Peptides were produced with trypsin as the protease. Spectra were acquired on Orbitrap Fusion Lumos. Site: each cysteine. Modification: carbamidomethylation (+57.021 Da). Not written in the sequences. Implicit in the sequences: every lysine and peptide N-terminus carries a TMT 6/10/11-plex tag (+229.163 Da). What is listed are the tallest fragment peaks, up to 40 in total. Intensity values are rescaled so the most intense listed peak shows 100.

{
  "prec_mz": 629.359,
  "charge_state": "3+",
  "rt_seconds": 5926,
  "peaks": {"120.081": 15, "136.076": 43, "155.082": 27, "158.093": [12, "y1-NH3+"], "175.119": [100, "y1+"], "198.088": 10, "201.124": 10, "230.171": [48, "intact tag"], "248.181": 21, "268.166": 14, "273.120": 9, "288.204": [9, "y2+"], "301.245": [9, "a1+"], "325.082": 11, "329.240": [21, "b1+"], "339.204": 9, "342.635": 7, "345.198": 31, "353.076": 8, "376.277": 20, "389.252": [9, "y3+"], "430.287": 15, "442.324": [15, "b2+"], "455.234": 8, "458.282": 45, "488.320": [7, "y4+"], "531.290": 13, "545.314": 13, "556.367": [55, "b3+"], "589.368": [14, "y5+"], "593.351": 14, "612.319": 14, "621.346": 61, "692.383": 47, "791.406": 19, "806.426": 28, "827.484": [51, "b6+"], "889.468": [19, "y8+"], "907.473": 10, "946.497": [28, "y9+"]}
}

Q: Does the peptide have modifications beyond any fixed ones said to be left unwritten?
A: No, none.

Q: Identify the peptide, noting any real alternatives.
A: VLNVGDIGGNETVTLR
Certainty: 0.99

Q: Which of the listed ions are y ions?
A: y1, y2, y3, y4, y5, y8 and y9.